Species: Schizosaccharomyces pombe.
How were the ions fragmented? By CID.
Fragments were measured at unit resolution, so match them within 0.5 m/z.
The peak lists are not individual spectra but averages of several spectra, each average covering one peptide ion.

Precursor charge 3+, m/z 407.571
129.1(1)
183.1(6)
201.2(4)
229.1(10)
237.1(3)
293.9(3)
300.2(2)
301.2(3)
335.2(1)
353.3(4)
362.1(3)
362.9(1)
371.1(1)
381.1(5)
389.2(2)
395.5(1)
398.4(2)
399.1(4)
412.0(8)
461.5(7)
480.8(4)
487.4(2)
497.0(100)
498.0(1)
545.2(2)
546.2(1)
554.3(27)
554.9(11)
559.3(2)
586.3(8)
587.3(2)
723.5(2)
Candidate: LDAVVHPITQK
Certainty: 99%
Alternative assignments: none
Formula: C55H93N15O16; Intensity explained: 80%; Source protein: Endoplasmic reticulum chaperone BiP (bip1, P36604); Protein's organism: Schizosaccharomyces pombe; Order not shown by the fragments: P7-K11
Fragment assignments:
- 586.3: y5
- 293.9: y5++
- 723.5: y6
- 362.1: y6++
- 412.0: y7++
- 461.5: y8++
- 497.0: y9++
- 554.3: y10++
- 229.1: b2
- 399.1: b4
- 353.3: y6-H2O++
- 381.1: b4-H2O
- 201.2: a2
- 587.3: y5 isotope